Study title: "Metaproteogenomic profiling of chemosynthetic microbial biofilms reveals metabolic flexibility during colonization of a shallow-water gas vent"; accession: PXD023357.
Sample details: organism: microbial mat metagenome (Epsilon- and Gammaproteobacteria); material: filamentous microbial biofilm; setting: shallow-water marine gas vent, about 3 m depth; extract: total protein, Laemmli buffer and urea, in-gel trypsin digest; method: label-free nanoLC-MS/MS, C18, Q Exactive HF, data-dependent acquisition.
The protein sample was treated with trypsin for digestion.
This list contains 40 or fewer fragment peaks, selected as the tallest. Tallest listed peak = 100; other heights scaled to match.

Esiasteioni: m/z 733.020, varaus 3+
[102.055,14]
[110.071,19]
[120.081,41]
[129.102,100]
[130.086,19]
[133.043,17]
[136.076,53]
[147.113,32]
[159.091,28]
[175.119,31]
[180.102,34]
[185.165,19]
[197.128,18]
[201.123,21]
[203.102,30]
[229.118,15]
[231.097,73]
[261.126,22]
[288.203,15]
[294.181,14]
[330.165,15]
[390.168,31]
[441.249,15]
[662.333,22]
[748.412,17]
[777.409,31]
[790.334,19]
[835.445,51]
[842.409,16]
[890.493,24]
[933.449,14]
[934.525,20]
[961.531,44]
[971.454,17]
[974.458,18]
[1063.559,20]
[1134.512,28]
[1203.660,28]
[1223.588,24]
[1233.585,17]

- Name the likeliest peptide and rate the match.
  MKETNADLAC[Carbamidomethyl]EVSGHIFFK
ID confidence: firm, 99%

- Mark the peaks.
  m/z 102.055: immonium E
m/z 110.071: immonium H
m/z 120.081: immonium F
m/z 129.102: y1-H2O
m/z 130.086: y1-NH3
m/z 133.043: immonium C(cam)
m/z 147.113: y1
m/z 294.181: y2
m/z 441.249: y3
m/z 748.412: y6
m/z 790.334: b7
m/z 835.445: y7
m/z 974.458: b9
m/z 1063.559: y9
m/z 1223.588: y10